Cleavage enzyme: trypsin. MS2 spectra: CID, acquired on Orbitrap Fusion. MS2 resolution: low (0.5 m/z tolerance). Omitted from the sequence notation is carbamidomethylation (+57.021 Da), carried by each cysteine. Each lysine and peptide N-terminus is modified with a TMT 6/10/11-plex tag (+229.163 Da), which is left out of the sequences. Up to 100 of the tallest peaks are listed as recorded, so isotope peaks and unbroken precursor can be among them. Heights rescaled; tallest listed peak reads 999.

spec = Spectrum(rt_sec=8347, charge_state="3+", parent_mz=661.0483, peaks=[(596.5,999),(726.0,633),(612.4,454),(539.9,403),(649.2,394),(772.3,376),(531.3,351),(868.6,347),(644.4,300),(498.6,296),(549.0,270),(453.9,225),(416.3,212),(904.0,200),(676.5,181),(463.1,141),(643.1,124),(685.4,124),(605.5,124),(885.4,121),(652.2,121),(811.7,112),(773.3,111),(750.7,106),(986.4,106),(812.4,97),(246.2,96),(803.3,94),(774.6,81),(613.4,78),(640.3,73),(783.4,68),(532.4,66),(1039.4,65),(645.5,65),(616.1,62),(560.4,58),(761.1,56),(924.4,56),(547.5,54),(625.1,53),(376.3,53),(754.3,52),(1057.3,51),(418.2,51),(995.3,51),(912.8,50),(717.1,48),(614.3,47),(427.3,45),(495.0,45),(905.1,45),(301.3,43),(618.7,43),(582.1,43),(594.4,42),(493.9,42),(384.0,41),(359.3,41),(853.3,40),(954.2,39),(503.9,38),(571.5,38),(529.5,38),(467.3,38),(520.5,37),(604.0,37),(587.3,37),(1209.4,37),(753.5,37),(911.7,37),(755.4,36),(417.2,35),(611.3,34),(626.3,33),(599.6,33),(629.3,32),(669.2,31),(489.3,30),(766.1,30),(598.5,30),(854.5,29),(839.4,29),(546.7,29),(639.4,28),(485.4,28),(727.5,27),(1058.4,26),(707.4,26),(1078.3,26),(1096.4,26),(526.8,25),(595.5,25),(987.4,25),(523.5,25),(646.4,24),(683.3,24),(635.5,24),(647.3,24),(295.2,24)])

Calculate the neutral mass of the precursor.
The expression (m/z − 1.00728) × 3 evaluates to 1980.123 Da.

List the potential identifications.
APTLPGSAATLQLDGLAR, 99%

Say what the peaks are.
y2 = 246.2, b1 = 301.3, y3 = 359.3, y4 = 416.3, y4 13C = 417.2, b9++ = 498.6, y5 = 531.3, y5 13C = 532.4, b10-H2O++ = 539.9, b10++ = 549.0, b11-H2O++ = 596.5, b11++ = 605.5, b4 = 612.4, b4 13C = 613.4, y6 = 644.4, y6 13C = 645.5, y14-H2O++ = 676.5, y14++ = 685.4, b13++ = 726.0, y7 = 772.3, y7 13C = 773.3, b14-H2O++ = 774.6, b15-H2O++ = 803.3, b16++ = 868.6, y8 = 885.4, b17++ = 904.0, b8 = 924.4, y9 = 986.4, y9 13C = 987.4

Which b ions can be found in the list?
b1, b4, b8, b9, b10, b11, b13, b16 and b17.

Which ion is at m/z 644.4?
At m/z 644.4: y6, corresponding to the last 6 residues (LDGLAR), charge 1+.

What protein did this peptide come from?
Mediator of RNA polymerase II transcription subunit 16 (MED16, Q9Y2X0), residues 755 to 772.